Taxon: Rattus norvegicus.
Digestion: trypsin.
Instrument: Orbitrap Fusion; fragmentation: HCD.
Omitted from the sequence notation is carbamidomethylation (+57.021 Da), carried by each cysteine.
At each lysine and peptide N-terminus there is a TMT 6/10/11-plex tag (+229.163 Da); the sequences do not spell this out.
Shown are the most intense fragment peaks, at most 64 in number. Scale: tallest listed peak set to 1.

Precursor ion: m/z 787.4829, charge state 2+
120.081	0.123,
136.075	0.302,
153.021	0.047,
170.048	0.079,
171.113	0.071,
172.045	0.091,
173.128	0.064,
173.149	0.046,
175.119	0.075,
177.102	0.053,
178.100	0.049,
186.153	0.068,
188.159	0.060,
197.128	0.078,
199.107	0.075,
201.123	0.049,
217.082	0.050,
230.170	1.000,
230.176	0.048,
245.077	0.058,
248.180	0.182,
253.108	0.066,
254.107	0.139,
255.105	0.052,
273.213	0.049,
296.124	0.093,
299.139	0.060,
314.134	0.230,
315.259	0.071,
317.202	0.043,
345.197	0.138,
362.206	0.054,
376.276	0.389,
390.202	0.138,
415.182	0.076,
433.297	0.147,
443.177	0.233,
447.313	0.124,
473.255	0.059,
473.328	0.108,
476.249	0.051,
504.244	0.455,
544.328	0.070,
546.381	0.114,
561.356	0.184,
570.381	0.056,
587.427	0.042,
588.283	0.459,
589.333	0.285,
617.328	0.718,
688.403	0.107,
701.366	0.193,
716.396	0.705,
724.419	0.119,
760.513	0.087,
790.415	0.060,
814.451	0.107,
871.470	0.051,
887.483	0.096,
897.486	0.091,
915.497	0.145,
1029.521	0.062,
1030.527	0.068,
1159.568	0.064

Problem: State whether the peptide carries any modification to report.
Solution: No, none.

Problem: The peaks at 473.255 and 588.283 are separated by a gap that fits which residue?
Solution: The separation is 115.028, consistent with aspartate (D) at residue mass 115.027.

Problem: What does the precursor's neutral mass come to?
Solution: 1572.951 Da = 2 × (m/z − 1.00728).

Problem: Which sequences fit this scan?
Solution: DQDLITIIGK
Est. probability: 99%

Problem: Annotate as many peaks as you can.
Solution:
  230.170 cleaved tag
  317.202 a_1+
  345.197 b_1+
  376.276 y_1+
  433.297 y_2+
  473.255 b_2+
  546.381 y_3+
  588.283 b_3+
  701.366 b_4+
  760.513 y_5+
  814.451 b_5+
  897.486 b_6-H2O+
  915.497 b_6+

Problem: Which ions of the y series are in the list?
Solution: y1, y2, y3 and y5.

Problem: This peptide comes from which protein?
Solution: Vigilin (Hdlbp, Q9Z1A6), residues 770 to 779.